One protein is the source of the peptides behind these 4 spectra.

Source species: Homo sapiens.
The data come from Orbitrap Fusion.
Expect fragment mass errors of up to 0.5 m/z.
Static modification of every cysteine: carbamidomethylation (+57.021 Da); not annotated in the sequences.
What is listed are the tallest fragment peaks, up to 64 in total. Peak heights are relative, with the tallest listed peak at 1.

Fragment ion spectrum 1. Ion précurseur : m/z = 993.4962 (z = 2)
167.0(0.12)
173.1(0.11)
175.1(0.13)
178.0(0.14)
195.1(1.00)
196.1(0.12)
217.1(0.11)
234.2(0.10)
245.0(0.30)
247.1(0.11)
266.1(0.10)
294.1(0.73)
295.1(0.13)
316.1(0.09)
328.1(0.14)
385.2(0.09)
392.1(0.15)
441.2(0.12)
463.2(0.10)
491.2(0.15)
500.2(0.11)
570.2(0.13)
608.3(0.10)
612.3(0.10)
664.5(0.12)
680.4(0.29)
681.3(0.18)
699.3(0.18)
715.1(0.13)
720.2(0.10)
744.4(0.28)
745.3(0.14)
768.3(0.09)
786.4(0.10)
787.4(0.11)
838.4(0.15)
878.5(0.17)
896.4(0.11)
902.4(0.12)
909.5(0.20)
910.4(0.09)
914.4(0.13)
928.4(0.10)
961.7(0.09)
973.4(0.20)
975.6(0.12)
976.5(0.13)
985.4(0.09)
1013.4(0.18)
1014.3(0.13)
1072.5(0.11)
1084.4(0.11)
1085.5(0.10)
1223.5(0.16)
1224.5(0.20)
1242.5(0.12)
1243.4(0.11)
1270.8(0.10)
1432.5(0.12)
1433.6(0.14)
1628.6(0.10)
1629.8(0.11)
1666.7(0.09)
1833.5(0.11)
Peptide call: GHVFEESQVAGTPM(ox)FVVK(+8)
Chance of being right: 0.99
Alternatives: -
Fragment ions: a2 167.0 | b2 195.1 | a3 266.1 | b3 294.1 | b4 441.2 | y4 500.2 | b5 570.2 | b6 699.3 | y6 744.4 | y6 iso1 745.3 | b7-H2O 768.3 | b7 786.4 | b8-H2O or y16++ 896.4 | y8 902.4 | b8 914.4 | y9 973.4 | b9 1013.4 | b9 iso1 1014.3 | y10 1072.5 | b10 1084.4 | b12-H2O 1224.5 | b12 1242.5 | b12 iso1 1243.4

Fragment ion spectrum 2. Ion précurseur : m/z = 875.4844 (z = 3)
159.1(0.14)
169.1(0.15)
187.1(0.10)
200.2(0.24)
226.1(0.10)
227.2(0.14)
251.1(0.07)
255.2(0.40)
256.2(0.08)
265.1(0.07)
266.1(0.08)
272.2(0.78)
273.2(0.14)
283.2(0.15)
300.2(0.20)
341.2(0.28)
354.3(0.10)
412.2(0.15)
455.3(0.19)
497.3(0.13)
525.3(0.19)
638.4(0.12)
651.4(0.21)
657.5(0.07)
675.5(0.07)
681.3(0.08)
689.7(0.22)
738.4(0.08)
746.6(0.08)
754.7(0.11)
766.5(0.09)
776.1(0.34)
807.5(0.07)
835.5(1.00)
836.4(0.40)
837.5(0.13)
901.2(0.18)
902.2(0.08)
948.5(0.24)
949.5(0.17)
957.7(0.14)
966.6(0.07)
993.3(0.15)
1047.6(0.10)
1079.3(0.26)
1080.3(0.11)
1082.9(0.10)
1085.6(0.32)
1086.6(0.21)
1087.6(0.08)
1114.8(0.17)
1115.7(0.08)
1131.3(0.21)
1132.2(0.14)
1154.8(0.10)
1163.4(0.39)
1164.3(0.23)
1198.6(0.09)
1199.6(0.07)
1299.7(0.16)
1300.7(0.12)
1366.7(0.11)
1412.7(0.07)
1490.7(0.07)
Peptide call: WLPAGDALLQM(ox)ITIHLPSPVTAQK(+8)
Chance of being right: 0.99
Alternatives: -
Fragment ions: imm(W) 159.1 | y2-H2O 265.1 | y2-NH3 266.1 | a2 272.2 | y2 283.2 | b2 300.2 | y3 354.3 | y4 455.3 | a5 497.3 | b5 525.3 | y6 651.4 | y7 738.4 | y22+++ 776.1 | y8 835.5 | y8 iso1 836.4 | y16++ 901.2 | y9 948.5 | y9 iso1 949.5 | y17++ 957.7 | y18++ 993.3 | b10-H2O 1047.6 | y20++ 1079.3 | y10 1085.6 | y10 iso1 1086.6 | y21++ 1114.8 | y22++ 1163.4 | y11 1198.6 | y11 iso1 1199.6 | y12 1299.7 | y12 iso1 1300.7 | y13 1412.7

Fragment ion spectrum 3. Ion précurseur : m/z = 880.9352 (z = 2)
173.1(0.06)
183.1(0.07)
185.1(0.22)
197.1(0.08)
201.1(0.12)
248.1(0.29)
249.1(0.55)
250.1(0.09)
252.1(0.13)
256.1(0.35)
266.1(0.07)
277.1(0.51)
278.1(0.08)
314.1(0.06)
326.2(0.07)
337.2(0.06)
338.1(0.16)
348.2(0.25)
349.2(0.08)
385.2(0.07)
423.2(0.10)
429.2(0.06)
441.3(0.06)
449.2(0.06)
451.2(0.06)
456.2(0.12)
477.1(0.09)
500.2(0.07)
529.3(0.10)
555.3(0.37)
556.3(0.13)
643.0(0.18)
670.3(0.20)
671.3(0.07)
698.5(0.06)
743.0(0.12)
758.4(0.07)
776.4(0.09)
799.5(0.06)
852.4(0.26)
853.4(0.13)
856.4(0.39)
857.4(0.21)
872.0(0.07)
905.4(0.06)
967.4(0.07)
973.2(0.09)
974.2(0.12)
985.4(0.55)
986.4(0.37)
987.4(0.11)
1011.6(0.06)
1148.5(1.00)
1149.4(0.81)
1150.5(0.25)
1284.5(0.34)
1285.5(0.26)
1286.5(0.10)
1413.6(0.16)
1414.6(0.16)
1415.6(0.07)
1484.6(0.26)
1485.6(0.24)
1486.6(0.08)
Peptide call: YLAEK(+8)YEWDVAEAR(+10)
Chance of being right: 0.99
Alternatives: -
Fragment ions: y1 185.1 | a2 249.1 | y2 256.1 | b2 277.1 | b3 348.2 | y3 385.2 | y7++ 429.2 | a4 449.2 | y4 456.2 | b4 477.1 | y5 555.3 | y5 iso1 556.3 | y10++ 643.0 | y6 670.3 | y6 iso1 671.3 | y11-H2O++ 698.5 | y12++ 743.0 | b6-H2O 758.4 | b6 776.4 | y13++ 799.5 | y7 856.4 | y7 iso1 857.4 | precursor-H2O++ 872.0 | b7 905.4 | y8-H2O 967.4 | y8 985.4 | y8 iso1 986.4 | y9 1148.5 | y9 iso1 1149.4 | y10 1284.5 | y10 iso1 1285.5 | y11 1413.6 | y11 iso1 1414.6 | y12 1484.6 | y12 iso1 1485.6

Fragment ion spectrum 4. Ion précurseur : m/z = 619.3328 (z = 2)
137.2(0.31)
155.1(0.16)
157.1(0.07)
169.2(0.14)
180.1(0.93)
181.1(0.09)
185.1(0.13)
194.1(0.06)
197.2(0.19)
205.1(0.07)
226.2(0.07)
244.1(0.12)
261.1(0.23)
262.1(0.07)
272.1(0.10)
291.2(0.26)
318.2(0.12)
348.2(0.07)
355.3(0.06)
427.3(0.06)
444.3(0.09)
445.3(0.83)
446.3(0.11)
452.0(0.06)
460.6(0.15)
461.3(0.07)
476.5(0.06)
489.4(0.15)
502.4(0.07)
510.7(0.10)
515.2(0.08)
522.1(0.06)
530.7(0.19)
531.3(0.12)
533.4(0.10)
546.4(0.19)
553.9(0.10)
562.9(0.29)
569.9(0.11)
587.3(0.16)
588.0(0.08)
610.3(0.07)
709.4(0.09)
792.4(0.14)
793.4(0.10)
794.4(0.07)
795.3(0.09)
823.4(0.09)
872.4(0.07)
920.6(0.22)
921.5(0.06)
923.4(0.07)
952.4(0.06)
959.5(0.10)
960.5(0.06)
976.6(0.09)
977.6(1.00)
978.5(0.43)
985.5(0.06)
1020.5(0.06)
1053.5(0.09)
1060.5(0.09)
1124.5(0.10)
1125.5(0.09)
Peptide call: IM(ox)GPNYTPGK(+8)K(+8)
Chance of being right: 0.99
Alternatives: -
Fragment ions: y1-H2O 137.2 | y1 155.1 | b2 261.1 | y2 291.2 | b3 318.2 | y3 348.2 | y6++ 355.3 | y4-H2O 427.3 | y4 445.3 | y4 iso1 446.3 | y9++ 489.4 | y5 546.4 | y10-H2O++ 553.9 | y10++ 562.9 | precursor-H2O++ 610.3 | y6 709.4 | b7 793.4 | y7 823.4 | b8-H2O 872.4 | y8 920.6 | y8 iso1 921.5 | y9-H2O 959.5 | y9 977.6 | y9 iso1 978.5 | y10 1124.5 | y10 iso1 1125.5

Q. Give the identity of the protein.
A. Elongation factor 2 (EEF2, P13639).

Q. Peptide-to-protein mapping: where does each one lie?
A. WLPAGDALLQMITIHLPSPVTAQK (343-366), IMGPNYTPGKK (429-439), YLAEKYEWDVAEAR (634-647), GHVFEESQVAGTPMFVVK (768-785).

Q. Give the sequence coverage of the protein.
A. Covered: 67 of 858 residues = 8%.